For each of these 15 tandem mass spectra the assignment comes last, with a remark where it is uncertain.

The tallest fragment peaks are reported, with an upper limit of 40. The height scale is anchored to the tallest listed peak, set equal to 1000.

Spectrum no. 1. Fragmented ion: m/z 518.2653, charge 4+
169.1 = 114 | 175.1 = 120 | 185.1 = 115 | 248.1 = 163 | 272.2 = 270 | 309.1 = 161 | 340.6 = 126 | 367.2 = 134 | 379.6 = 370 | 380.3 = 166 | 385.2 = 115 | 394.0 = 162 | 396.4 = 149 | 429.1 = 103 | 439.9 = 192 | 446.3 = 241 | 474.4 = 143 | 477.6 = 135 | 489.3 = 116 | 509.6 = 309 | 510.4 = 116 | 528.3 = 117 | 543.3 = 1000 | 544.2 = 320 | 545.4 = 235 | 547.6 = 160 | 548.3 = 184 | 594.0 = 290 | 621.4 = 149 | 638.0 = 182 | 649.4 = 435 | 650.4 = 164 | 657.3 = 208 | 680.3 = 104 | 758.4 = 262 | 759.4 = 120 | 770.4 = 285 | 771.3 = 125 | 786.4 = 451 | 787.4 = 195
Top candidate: PIRPGQHPAAS[Phospho]PTHPSAIR, probability 98%
Mods: phosphorylation on S11
Mass error: +0.0 ppm
Matched intensity: 51%
Source protein: Kinesin-1 heavy chain (KIF5B, P33176)
Peak assignments: 175.1 = y1+ | 272.2 = y5++ | 367.2 = b3+ | 394.0 = b7++ | 429.1 = y12+++ or y4-NH3+ | 439.9 = y8++ | 446.3 = y4+ | 477.6 = b9++ or b14-H3PO4+++ | 543.3 = y5+ | 544.2 = y5+ M+1 | 594.0 = y12-H3PO4++ or y11++ | 649.4 = b6+ | 650.4 = b6+ M+1 | 680.3 = y6+ | 786.4 = b7+ | 787.4 = b7+ M+1

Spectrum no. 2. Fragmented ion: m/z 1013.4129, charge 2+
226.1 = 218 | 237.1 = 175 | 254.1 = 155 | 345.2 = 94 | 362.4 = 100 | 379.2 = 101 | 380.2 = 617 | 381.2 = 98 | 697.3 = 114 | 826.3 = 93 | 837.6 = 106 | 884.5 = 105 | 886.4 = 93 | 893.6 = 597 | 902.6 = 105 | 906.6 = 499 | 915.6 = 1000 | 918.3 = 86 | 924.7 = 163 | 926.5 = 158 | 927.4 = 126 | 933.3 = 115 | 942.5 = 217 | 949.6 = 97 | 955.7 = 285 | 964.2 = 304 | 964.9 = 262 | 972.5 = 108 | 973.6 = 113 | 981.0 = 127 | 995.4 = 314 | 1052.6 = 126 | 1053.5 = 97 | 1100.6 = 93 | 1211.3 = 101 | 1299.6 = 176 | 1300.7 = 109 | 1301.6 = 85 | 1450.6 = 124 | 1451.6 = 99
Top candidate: not identified

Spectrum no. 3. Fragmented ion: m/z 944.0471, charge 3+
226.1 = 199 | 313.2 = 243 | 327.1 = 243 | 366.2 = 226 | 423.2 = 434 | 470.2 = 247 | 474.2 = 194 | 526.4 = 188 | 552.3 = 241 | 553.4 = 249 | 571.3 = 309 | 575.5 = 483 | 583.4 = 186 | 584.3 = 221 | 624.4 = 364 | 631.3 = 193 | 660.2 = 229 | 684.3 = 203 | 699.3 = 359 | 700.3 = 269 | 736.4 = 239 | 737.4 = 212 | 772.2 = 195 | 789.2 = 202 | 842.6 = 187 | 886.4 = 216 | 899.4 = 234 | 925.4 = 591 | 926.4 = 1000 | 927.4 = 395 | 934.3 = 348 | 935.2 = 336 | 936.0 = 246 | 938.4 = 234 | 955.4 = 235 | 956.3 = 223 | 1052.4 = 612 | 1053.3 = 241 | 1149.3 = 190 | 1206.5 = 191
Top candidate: no reliable match

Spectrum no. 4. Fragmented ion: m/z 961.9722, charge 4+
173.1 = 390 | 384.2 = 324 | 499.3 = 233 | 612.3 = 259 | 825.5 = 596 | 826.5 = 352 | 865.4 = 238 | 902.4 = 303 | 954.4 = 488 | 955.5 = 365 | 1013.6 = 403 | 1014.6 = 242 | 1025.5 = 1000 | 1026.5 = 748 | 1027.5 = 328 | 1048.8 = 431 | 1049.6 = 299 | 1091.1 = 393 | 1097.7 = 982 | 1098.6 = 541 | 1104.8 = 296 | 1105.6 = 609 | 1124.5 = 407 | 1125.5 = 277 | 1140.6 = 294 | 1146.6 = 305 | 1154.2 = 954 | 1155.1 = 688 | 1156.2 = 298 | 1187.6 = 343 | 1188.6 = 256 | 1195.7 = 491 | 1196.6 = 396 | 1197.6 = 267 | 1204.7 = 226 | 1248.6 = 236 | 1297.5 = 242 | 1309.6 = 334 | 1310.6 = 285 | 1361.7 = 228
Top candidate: unidentified

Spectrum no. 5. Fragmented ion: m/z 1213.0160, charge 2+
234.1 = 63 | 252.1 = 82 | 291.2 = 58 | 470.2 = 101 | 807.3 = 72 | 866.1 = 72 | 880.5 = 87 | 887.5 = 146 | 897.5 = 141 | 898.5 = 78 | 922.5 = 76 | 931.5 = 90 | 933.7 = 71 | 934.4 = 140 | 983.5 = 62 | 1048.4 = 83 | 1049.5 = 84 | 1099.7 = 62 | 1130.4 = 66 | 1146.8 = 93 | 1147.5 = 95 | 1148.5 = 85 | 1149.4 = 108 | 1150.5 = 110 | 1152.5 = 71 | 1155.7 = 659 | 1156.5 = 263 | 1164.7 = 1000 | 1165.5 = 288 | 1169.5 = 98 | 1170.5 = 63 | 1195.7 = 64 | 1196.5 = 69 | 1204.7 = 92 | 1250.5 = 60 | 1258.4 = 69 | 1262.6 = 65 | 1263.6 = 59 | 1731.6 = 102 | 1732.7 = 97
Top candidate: none found

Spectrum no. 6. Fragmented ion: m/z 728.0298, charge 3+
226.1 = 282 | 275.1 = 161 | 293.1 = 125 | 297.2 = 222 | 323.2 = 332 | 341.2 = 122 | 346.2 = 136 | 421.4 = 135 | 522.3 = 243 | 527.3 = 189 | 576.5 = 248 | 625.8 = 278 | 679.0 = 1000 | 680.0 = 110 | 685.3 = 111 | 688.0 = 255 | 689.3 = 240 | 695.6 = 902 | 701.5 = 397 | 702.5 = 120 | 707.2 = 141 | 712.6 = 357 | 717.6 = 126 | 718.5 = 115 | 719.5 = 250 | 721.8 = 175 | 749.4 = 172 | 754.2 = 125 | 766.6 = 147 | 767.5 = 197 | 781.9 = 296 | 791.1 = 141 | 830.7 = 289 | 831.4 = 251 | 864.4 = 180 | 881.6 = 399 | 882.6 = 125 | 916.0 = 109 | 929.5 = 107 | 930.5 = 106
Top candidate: R[Label:13C(6)15N(4)]SS[Phospho]PSAR[Label:13C(6)15N(4)]PPDVPGQQPQAAK[Label:13C(6)15N(2)], probability 85%; or R[Label:13C(6)15N(4)]S[Phospho]SPSAR[Label:13C(6)15N(4)]PPDVPGQQPQAAK[Label:13C(6)15N(2)], probability 5%; or R[Label:13C(6)15N(4)]SSPS[Phospho]AR[Label:13C(6)15N(4)]PPDVPGQQPQAAK[Label:13C(6)15N(2)], probability 5%
Mods: a heavy SILAC label on R1, phosphorylation on S3, a heavy SILAC label on R7 and a heavy SILAC label on K20
Mass error: -0.5 ppm
Matched intensity: 43%
Source protein: E3 ubiquitin-protein ligase ZFP91 (ZFP91, Q96JP5)
Peak assignments under the best match: 226.1 = y2+ | 297.2 = y3+ | 323.2 = b3-H3PO4+ | 421.4 = b8-H3PO4++ or b3+ | 522.3 = y5+ | 527.3 = b10-H3PO4++ | 576.5 = b10++ | 625.8 = b11++ or b12-H3PO4++ | 695.6 = p-H3PO4+++ | 754.2 = y14++ | 781.9 = b15-H3PO4++ | 830.7 = b16-H3PO4++ or b15++ | 881.6 = y17++ | 916.0 = y18-H3PO4++

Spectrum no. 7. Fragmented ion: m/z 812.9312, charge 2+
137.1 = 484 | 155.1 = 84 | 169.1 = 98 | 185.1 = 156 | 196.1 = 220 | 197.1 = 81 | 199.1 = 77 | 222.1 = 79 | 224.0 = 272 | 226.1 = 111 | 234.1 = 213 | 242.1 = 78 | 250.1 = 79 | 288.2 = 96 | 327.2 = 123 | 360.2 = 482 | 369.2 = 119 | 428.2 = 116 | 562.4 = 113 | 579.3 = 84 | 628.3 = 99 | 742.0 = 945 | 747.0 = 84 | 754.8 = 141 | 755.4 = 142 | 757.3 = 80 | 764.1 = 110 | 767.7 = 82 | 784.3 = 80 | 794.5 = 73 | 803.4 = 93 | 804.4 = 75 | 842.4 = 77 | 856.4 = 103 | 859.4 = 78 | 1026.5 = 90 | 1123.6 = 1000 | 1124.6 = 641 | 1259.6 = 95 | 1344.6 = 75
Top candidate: TS[Phospho]PK[Label:13C(6)15N(2)]PAVVETVTTAK[Label:13C(6)15N(2)], probability 75%; or T[Phospho]SPK[Label:13C(6)15N(2)]PAVVETVTTAK[Label:13C(6)15N(2)], probability 25%
Source protein: Methionine--tRNA ligase, cytoplasmic (MARS1, P56192)
Peak assignments under the best match: 137.1 = y1-H2O+ | 155.1 = y1+ | 226.1 = y2+ | 327.2 = y3+ | 428.2 = y4+ | 562.4 = y11++ | 628.3 = y6+ | 757.3 = y7+ | 764.1 = p-H3PO4++ | 856.4 = y8+ | 1026.5 = y10+ | 1123.6 = y11+ | 1124.6 = y11+ M+1 | 1259.6 = y12+

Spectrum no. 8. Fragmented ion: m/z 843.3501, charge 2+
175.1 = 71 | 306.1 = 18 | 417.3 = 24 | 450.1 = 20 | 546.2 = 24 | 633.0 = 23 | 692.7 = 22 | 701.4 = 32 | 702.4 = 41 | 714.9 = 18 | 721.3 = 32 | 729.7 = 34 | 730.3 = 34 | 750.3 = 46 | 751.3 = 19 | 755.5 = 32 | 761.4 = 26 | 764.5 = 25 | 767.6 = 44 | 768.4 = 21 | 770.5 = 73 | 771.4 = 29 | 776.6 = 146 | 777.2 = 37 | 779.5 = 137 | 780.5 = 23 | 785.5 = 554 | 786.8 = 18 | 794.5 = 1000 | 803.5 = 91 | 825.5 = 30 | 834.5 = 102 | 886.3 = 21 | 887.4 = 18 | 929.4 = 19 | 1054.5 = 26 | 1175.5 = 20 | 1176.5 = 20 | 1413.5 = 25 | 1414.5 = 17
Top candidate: EGHGS[Phospho]SSFDRELER, probability 35%; or EGHGSS[Phospho]SFDRELER, probability 35%; or EGHGSSS[Phospho]FDRELER, probability 25%
Source protein: Pre-mRNA-splicing factor 38B (PRPF38B, Q5VTL8)
Peak assignments under the best match: 175.1 = y1+ | 306.1 = b3-H2O+ | 417.3 = y3+ | 450.1 = b5-H3PO4+ | 546.2 = y4+ | 633.0 = y11-H3PO4++ | 701.4 = y12-H3PO4++ | 702.4 = y5+ | 750.3 = y12++ | 794.5 = p-H3PO4++ | 834.5 = p-H2O++ | 886.3 = b9-H3PO4+ | 1413.5 = b13-H3PO4+ | 1414.5 = b13-H3PO4+ M+1

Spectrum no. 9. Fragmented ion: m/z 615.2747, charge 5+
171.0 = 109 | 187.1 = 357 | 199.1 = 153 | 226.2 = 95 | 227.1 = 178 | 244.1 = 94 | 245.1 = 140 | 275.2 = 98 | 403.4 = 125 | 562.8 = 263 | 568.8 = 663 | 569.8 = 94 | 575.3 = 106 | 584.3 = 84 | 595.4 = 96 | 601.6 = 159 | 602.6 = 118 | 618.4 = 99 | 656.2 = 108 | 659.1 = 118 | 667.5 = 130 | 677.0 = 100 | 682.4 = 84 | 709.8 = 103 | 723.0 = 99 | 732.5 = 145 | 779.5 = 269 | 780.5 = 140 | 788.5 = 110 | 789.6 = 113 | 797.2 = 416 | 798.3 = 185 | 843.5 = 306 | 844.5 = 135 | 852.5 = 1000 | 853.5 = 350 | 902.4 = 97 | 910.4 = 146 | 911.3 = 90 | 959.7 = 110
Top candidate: ESEDKPEIEDVGS[Phospho]DEEEEKKDGDKKK, probability 80%; or ES[Phospho]EDKPEIEDVGSDEEEEKKDGDKKK, probability 10%
Source protein: Heat shock protein HSP 90-alpha (HSP90AA1, P07900)
Peak assignments under the best match: 199.1 = b2-H2O+ | 275.2 = y2+ | 403.4 = y3+ | 568.8 = y15-H3PO4+++ | 575.3 = y5+ | 667.5 = y11++ | 789.6 = y13++ | 852.5 = b22+++ or y15-H3PO4++ | 910.4 = b8-H2O+ | 911.3 = b8-H2O+ M+1 | 959.7 = y17-H3PO4++

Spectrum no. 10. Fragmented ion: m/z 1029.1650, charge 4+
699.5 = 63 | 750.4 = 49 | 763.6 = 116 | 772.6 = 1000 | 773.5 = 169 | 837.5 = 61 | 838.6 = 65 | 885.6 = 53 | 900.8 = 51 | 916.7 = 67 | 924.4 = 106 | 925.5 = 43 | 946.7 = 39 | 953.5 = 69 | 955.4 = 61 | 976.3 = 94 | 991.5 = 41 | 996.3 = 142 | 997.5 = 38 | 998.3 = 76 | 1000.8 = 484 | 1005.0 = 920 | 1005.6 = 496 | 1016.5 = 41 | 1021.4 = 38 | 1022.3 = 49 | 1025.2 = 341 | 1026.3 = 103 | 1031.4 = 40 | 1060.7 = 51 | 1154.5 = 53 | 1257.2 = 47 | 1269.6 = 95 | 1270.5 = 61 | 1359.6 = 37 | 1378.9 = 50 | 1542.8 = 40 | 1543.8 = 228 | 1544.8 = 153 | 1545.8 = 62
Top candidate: unidentified

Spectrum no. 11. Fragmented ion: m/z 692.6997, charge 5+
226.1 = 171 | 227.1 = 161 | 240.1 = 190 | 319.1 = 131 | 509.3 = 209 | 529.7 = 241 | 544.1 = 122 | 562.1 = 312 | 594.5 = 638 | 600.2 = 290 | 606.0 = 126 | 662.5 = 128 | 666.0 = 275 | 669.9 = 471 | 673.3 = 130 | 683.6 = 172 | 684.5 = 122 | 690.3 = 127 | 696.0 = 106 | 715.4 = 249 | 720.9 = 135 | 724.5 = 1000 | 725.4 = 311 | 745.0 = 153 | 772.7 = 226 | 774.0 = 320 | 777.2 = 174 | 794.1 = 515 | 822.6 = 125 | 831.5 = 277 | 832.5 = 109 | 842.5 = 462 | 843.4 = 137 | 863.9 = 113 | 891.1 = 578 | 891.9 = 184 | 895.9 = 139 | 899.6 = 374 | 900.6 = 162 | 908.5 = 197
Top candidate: unidentified

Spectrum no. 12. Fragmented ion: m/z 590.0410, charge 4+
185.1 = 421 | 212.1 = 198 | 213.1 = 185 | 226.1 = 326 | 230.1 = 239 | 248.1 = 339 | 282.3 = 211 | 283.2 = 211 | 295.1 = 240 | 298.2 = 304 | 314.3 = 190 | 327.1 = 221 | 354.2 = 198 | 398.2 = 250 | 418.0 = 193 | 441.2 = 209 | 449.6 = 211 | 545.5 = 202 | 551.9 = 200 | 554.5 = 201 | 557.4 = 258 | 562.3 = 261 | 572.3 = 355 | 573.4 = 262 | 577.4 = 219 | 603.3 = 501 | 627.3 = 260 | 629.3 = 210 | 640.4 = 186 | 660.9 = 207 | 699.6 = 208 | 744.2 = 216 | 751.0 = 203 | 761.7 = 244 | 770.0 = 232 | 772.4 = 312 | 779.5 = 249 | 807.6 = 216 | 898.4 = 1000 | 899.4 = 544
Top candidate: unidentified

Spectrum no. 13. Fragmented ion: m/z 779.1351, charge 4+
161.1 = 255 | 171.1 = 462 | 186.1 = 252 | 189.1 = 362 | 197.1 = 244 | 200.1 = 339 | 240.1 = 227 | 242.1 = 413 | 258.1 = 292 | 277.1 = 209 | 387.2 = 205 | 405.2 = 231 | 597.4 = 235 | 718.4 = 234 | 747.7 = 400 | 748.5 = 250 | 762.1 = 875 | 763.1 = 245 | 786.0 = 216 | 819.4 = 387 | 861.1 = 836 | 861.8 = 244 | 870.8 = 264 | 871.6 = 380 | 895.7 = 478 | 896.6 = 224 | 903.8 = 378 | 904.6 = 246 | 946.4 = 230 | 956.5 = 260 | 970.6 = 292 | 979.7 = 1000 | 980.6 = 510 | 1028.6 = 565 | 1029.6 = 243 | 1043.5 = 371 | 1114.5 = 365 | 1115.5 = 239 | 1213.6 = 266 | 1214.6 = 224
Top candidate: STAQQELDGKPAS[Phospho]PTPVIVASHTANKEEK, probability 90%; or STAQQELDGKPASPT[Phospho]PVIVASHTANKEEK, probability 5%
Mods: phosphorylation on S13
Mass error: +1.1 ppm
Matched intensity: 67%
Source protein: Coatomer subunit beta' (COPB2, P35606)
Peak assignments under the best match: 161.1 = a2+ | 171.1 = b2-H2O+ | 189.1 = b2+ | 242.1 = b3-H2O+ | 258.1 = y2-H2O+ | 387.2 = y3-H2O+ | 405.2 = y3+ | 718.4 = y6+ | 747.7 = y21+++ or b15-H3PO4++ | 762.1 = y14++ | 786.0 = y22+++ | 819.4 = y7+ | 861.1 = y16++ | 895.7 = y17-H3PO4++ | 903.8 = b26+++ | 956.5 = y8+ | 979.7 = y19-H3PO4++ or y18++ | 1028.6 = y19++ | 1043.5 = y9+ | 1114.5 = y10+ | 1115.5 = y10+ M+1 | 1213.6 = y11+ | 1214.6 = y11+ M+1

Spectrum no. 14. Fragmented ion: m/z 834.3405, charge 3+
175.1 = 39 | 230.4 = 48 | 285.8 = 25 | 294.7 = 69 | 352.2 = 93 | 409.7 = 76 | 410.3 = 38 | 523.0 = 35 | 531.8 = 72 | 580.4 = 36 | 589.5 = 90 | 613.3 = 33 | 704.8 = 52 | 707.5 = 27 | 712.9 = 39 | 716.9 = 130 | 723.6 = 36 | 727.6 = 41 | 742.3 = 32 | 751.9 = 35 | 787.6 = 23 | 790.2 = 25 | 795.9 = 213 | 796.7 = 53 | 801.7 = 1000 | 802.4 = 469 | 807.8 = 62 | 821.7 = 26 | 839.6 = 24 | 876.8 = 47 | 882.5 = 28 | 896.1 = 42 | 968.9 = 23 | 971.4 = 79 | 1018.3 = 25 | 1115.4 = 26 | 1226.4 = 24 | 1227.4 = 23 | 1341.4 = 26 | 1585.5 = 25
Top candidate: LVREDENDAS[Phospho]DDEDDDEKRR, probability 99%
Mods: phosphorylation on S10
Mass error: +0.4 ppm
Matched intensity: 58%
Source protein: PAX3- and PAX7-binding protein 1 (PAXBP1, Q9Y5B6)
Peak assignments: 175.1 = y1+ | 230.4 = y3++ | 294.7 = y4++ | 352.2 = b3-NH3+ or y5++ | 409.7 = y6++ | 531.8 = y8++ | 589.5 = y9++ | 613.3 = b5+ | 716.9 = y12-H3PO4++ | 742.3 = b6+ | 801.7 = p-H3PO4+++ | 896.1 = y15-H3PO4++ | 971.4 = b8+ | 1115.4 = b19-H3PO4++ | 1226.4 = b11-H3PO4+ | 1227.4 = b11-H3PO4+ M+1 | 1341.4 = b12-H3PO4+ | 1585.5 = b14-H3PO4+

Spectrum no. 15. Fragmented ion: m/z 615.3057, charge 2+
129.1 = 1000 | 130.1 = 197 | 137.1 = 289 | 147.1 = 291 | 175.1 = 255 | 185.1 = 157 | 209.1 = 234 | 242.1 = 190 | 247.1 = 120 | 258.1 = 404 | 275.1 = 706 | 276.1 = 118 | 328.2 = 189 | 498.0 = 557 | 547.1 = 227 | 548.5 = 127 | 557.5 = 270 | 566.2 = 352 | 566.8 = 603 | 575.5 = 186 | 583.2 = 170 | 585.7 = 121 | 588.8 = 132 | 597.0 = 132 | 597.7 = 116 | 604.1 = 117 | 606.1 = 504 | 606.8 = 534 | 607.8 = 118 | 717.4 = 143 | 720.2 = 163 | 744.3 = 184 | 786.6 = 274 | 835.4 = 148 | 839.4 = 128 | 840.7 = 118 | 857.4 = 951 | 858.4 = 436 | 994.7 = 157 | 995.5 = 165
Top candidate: HHAS[Phospho]ISELKK, probability 95%
Mods: phosphorylation on S4
Mass error: +0.3 ppm
Matched intensity: 49%
Source protein: Protein 4.1 (EPB41, P11171)
Peak assignments: 129.1 = y1-H2O+ | 147.1 = y1+ | 247.1 = a2+ | 275.1 = y2+ or b2+ | 328.2 = b3-H2O+ | 498.0 = y9-H3PO4++ | 566.2 = p-H3PO4++ | 604.1 = y5+ | 606.1 = p-H2O++ | 717.4 = y6+ | 744.3 = b7-H3PO4+ | 786.6 = y7-H3PO4+ | 857.4 = y8-H3PO4+ or b8-H3PO4+ | 994.7 = y9-H3PO4+

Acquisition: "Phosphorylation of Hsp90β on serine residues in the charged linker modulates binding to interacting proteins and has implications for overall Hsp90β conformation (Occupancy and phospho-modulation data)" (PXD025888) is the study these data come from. Source organism: Homo sapiens. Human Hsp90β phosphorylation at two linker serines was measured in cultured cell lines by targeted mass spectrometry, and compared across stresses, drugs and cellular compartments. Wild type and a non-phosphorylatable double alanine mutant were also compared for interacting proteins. Hsp90β immunopurified, SDS-PAGE, trypsin/LysC digestion, SILAC heavy reference mixed 1:1; or miST digestion with TiO2 phosphopeptide enrichment. Orbitrap Fusion, nanoLC C18, PRM or DDA. Spectrometer: Orbitrap Fusion. Low-resolution MS/MS; allow 0.5 m/z on fragment masses.